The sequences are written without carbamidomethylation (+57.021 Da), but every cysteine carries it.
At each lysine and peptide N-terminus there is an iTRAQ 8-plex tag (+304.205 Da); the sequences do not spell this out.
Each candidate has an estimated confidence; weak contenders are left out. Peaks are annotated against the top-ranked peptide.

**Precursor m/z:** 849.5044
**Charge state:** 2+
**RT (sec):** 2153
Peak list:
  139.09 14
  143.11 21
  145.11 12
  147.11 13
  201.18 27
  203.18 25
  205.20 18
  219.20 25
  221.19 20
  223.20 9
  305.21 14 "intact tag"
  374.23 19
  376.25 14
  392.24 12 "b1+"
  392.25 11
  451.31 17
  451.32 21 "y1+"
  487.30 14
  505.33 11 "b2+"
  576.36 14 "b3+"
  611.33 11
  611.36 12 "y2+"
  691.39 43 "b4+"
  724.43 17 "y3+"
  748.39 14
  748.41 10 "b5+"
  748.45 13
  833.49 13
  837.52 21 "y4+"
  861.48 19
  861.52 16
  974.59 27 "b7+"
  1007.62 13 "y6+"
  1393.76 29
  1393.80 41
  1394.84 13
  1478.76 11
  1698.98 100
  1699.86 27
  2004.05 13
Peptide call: SLADGILLCK (very high)
Modifications: only the fixed ones
Elemental formula: C61[13C]14H132N18[15N]2O21S
Matched intensity: 27%
Cleavages seen: 9 of 9
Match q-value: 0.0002
Source protein: Plastin 1 (PLS1, A0ABI7YV17)
Residues: 251-260
Taxon: Felis catus
Observed mass: 1696.994 Da
Residues the ladder does not order: none

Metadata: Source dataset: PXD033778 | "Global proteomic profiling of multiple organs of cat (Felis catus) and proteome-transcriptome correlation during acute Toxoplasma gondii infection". The material is from Felis catus. Experimental condition: time: 7 days post-infection. enzyme=trypsin. Run on TripleTOF 5600.